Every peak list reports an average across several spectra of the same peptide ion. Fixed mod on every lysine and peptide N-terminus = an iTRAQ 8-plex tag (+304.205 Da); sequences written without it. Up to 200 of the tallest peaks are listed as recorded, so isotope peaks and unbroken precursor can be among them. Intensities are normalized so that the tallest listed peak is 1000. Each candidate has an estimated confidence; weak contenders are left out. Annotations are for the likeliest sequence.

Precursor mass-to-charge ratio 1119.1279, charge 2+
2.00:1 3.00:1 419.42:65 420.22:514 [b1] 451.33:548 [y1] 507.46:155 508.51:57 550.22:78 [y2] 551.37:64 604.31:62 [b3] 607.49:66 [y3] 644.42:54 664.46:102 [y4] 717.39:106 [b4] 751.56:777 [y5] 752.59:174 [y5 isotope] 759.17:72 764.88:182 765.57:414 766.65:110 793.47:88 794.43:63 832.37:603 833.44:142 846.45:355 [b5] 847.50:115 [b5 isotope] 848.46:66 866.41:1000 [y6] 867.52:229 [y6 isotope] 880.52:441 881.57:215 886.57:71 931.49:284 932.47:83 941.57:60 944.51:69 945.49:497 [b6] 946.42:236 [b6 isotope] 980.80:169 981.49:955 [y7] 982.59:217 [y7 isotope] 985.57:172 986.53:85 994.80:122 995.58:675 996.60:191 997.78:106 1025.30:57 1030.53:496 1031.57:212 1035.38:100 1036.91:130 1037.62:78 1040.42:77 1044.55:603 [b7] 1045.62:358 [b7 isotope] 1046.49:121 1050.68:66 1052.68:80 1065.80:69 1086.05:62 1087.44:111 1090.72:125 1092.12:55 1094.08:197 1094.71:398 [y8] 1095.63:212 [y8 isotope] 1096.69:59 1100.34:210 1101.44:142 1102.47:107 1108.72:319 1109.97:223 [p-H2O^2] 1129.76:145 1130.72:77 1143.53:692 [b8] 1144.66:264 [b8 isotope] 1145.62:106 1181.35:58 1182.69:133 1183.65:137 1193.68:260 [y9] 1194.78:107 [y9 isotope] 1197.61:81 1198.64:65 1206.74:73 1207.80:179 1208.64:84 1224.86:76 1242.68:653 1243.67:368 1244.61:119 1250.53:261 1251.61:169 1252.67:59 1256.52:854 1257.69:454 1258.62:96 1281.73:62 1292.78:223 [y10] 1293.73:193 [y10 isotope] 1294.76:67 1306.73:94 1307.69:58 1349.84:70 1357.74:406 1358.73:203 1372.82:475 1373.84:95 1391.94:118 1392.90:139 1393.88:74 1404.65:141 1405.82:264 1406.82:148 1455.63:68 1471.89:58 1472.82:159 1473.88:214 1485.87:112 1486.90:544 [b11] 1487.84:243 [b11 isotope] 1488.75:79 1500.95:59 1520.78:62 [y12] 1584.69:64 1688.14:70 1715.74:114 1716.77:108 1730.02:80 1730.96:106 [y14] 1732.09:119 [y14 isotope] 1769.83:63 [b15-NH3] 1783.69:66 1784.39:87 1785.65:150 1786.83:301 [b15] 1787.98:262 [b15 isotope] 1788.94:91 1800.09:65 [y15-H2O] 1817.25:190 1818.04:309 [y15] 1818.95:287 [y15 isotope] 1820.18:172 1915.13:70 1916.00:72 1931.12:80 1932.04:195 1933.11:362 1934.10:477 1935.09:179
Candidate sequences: {"DSPLEVVVLN[Deamidated]DSGGVK": "99%"}
Theoretical neutral mass: 2236.2412 Da
Intensity explained: 40%
Bond coverage: 15 of 15
From protein: Glyceraldehyde-3-phosphate dehydrogenase GAPB, chloroplastic (GAPB, P25857)
Residues the ladder does not order: none

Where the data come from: The sample was prepared from Arabidopsis thaliana. Fragmentation = CID. MS2 resolution: low (0.5 m/z tolerance).